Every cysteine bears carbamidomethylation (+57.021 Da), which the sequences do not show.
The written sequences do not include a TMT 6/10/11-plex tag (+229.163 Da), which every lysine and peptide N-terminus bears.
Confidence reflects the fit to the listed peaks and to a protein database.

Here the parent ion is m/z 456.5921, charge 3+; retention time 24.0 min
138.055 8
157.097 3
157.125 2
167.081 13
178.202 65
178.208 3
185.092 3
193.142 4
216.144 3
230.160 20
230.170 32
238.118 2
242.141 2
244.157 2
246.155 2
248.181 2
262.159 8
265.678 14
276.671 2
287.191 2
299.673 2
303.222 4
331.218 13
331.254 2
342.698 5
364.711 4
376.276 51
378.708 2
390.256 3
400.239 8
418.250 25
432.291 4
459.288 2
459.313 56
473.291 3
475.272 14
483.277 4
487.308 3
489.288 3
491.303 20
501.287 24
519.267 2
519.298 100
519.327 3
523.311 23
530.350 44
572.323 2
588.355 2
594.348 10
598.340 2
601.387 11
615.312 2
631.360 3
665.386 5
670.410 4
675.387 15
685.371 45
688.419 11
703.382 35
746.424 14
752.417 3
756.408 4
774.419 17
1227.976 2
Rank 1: TSTPSAAM[Oxidation]K (prob. 99%)
PTMs: oxidation on M8
Calculated monoisotopic mass: 1366.7532 Da
Mass error: +0.9 ppm
Intensity explained: 77%
Cleavages seen: 8 of 8
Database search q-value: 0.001
Measured neutral mass: 1366.754 Da
Residues the ladder does not order: none
Ion assignments: 157.10 = internal PS-CO, 167.08 = internal PS-H2O, 185.09 = internal PS, 230.16 = y2-CH4SO++, 230.17 = intact tag, 262.16 = y2++, 303.22 = a1+, 331.22 = b1+, 376.28 = y1+, 390.26 = a2+, 400.24 = b2-H2O+, 418.25 = b2+, 459.31 = y2-CH4SO+, 491.30 = a3+, 501.29 = b3-H2O+, 519.30 = b3+, 523.31 = y2+, 530.35 = y3-CH4SO+, 594.35 = y3+, 598.34 = b4-H2O+, 601.39 = y4-CH4SO+, 665.39 = y4+, 675.39 = a5+, 685.37 = b5-H2O+, 688.42 = y5-CH4SO+, 703.38 = b5+, 746.42 = a6+, 752.42 = y5+, 756.41 = b6-H2O+, 774.42 = b6+

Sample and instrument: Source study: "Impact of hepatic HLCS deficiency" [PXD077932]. Sample from Mus musculus. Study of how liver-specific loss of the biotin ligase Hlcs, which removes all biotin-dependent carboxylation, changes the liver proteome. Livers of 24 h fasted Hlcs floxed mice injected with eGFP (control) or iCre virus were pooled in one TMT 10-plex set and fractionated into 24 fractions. Recorded for this sample: run type: fraction series; material: liver; genotype: Hlcs floxed; time: 24 h fasted; tmt mix: eGFP-injected control and iCre-injected Hlcs liver knockout; fraction: 13. Digestion: trypsin. Note that the data were acquired on Orbitrap Fusion Lumos with HCD fragmentation.